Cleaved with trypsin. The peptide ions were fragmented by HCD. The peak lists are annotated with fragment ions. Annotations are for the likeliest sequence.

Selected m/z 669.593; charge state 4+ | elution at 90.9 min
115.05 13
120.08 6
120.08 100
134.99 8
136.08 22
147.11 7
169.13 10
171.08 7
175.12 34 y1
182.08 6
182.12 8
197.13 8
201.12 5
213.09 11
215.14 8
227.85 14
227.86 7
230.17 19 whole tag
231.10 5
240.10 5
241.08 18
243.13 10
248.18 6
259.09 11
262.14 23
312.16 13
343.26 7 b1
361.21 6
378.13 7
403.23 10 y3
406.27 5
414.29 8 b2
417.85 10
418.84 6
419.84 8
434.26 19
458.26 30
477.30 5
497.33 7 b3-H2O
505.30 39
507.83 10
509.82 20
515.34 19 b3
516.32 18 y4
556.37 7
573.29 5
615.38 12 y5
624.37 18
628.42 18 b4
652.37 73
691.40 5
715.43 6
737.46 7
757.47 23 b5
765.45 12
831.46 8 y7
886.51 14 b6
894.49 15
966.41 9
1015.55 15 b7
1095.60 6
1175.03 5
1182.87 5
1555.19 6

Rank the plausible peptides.
(tmt)-IATLEEELEEEQSNSEVLLDR [99%]

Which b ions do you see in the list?
b1, b2, b3, b4, b5, b6 and b7.

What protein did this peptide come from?
Myosin heavy chain, non-muscle (zip, Q99323), residues 1822 to 1842 (not unique: other genes encoding it, 1).

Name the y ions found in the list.
y1, y3, y4, y5 and y7.